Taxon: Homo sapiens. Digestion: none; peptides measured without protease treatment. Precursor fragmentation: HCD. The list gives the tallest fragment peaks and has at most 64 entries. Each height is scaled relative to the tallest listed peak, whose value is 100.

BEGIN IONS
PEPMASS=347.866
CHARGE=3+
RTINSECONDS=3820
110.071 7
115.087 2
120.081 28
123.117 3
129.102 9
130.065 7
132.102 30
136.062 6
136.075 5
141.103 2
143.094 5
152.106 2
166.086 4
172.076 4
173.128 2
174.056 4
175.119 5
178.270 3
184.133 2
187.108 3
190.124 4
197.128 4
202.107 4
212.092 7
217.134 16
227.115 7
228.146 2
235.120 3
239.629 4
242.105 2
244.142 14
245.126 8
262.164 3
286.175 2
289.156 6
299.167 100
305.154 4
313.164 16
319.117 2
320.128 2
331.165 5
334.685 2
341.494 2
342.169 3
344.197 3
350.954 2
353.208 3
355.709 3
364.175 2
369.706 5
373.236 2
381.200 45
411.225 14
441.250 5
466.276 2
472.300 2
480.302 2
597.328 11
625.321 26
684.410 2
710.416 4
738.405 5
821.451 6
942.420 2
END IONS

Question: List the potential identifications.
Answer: SRHPFLTAL
Probability correct: 99%

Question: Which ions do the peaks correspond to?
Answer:
m/z 132.102: y1
m/z 244.142: b2
m/z 381.200: b3
m/z 239.629: b4++
m/z 625.321: b5
m/z 313.164: b5++
m/z 738.405: b6
m/z 369.706: b6++
m/z 286.175: y3-H2O
m/z 227.115: b2-NH3
m/z 364.175: b3-NH3
m/z 411.225: b7-H2O++
m/z 353.208: a3
m/z 597.328: a5
m/z 217.134: int(PF-CO)
m/z 235.120: int(HP)
m/z 245.126: int(PF)
m/z 110.071: imm(H)
m/z 120.081: imm(F)

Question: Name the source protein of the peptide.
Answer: RAC-alpha serine/threonine-protein kinase (AKT1, P31749), residues 205 to 213.

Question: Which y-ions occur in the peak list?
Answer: y1.

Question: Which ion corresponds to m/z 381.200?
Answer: m/z 381.200 corresponds to b3, i.e. the first 3 residues (SRH), charge 1+.

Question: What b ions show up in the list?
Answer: b2, b3, b4, b5 and b6.